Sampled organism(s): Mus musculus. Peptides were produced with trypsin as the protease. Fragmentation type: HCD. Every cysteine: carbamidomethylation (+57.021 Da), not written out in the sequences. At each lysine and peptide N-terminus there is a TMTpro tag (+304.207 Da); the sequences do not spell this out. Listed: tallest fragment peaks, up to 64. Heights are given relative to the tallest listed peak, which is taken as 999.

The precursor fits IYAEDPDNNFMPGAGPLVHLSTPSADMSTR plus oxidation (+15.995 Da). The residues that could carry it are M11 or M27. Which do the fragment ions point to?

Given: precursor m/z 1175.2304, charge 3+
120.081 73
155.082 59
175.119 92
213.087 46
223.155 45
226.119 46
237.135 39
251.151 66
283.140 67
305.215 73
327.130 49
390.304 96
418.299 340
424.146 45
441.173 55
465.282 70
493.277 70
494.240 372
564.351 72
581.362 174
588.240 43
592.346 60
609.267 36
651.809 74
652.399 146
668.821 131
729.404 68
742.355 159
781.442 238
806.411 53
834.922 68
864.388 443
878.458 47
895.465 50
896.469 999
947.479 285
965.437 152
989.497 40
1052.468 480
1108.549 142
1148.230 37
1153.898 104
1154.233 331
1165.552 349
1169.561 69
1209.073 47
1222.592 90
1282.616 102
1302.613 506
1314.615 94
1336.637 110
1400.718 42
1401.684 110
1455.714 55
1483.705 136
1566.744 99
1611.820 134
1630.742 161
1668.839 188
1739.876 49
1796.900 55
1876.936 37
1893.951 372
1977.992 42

When tested against y8 at 864.388, y10 at 1052.468 and y12 at 1302.613, the placement at M11 holds and the placement at M27 does not. The position is M11, as in IYAEDPDNNFM[Oxidation]PGAGPLVHLSTPSADMSTR.

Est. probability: 99%
Annotation: 896.469 [b5] | 1302.613 [y12] | 1052.468 [y10] | 864.388 [y8] | 1893.951 [y19] | 494.240 [y4] | 1165.552 [y11] | 418.299 [b1] | 1154.233 [precursor-CH4SO+++ iso1] | 947.479 [y19++] | 781.442 [b4] | 1668.839 [y16] | 581.362 [b2] | 1630.742 [b11] | 965.437 [y9] | 652.399 [b3] | 1108.549 [b7] | 1483.705 [b10] | 1611.820 [y15] | 1401.684 [y13] | 1336.637 [b9] | 1153.898 [precursor-CH4SO+++] | 1282.616 [y25-CH4SO++] | 1566.744 [b11-CH4SO] | 390.304 [a1] | 1314.615 [y25++] | 175.119 [y1] | 1222.592 [b8] | 651.809 [y12++] | 120.081 [imm. F] | 305.215 [cleaved tag] | 493.277 [int(PGAGPL)] | 1169.561 [precursor-NH3+++] | 834.922 [y16++] | 283.140 [int(PGAG)] | 251.151 [int(HL)] | 155.082 [int(PG)] | 1796.900 [y18] | 1455.714 [a10] | 441.173 [int(PDNN)] | 806.411 [y15++] | 327.130 [int(PDN)] | 1739.876 [y17] | 878.458 [b5-H2O] | 213.087 [int(DP)] | 226.119 [int(PGA)] | 223.155 [int(HL-CO)] | 588.240 [int(PDNNF)] | 237.135 [int(VH)] | 1876.936 [y19-NH3] | 609.267 [y5]